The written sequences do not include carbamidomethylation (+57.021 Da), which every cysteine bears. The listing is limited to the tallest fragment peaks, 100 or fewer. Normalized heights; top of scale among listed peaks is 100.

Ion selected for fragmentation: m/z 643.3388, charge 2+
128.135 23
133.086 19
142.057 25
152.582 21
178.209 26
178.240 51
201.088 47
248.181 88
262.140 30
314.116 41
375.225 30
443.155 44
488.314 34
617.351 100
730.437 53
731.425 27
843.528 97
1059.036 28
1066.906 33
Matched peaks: y2 at 262.140 | y3 at 375.225 | y4 at 488.314 | y5 at 617.351 | y6 at 730.437 | y7 at 843.528 | b3 at 314.116 | b4 at 443.155 | int AE at 201.088
Peptide: (pyro)-QMAELIELLDK (prob. 0.99)
Modified residues: cyclisation to pyroglutamate on the N-terminus
Molecular formula: C57H96N12O19S
Share of listed intensity explained: 58%
Backbone bonds with an ion: 7 of 10
Neutral mass: 1284.663 Da
Order not fixed by the main ion series: Q1-A3, D10-K11

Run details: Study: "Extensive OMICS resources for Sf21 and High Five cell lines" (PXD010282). Organisms in this study: Spodoptera frugiperda and Trichoplusia ni. The sample: strain: High Five; material: cells; extract: tryptic peptides, high pH reversed-phase prefractionated; method: MaxQuant Andromeda peak list, HCD FTMS. The proteins underwent trypsin digestion. These are deconvoluted peaks, so an ion of higher charge, the precursor included, can appear at its 1+ m/z.